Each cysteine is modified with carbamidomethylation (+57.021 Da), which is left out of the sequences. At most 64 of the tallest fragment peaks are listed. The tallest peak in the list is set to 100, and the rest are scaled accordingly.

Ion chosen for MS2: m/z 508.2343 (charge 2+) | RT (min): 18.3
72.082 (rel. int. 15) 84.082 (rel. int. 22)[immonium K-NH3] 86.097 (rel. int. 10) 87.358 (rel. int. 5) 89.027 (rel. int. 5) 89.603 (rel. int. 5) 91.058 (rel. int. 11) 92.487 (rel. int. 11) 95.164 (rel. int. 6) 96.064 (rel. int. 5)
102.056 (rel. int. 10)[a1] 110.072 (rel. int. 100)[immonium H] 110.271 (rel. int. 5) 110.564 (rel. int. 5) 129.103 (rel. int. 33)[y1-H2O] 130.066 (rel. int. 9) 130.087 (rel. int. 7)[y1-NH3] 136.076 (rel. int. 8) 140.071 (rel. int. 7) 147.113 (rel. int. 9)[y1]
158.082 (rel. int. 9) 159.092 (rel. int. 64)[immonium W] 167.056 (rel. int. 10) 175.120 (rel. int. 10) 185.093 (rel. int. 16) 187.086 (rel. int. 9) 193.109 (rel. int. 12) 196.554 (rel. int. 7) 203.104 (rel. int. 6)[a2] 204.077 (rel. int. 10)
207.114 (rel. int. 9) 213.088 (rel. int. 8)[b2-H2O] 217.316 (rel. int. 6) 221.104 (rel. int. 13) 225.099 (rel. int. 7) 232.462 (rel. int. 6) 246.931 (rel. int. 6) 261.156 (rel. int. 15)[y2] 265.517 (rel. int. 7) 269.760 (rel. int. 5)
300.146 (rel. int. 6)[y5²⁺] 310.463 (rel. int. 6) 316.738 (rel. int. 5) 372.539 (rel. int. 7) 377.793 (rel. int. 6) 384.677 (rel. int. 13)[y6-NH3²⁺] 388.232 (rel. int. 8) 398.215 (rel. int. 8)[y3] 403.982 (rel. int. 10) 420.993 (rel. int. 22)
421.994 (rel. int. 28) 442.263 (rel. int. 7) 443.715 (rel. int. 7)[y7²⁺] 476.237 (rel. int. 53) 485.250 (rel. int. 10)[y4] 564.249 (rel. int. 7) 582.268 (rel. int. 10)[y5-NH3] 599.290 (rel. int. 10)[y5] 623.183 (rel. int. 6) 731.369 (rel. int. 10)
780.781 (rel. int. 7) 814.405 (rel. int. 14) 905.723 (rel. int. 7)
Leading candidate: ETWNSHNK [99%]
Modifications: none; Elemental formula: C43H62N14O15; Theoretical neutral mass: 1014.4519 Da; Bond coverage: 6 of 7; Protein match: Serine hydroxymethyltransferase (SHMT1, A0A671WIA5); Protein's organism: Sparus aurata; Neutral mass: 1014.454 Da; Stretches of unproven order: T2-W3

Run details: Organism(s): Sparus aurata. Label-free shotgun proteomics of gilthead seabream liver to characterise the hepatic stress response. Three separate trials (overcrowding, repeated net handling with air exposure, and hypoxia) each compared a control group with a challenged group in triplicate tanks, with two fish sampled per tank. Sample details: material: liver; trial: overcrowding; time: 54 days. The digest was prepared with trypsin. Instrument of acquisition: Q Exactive.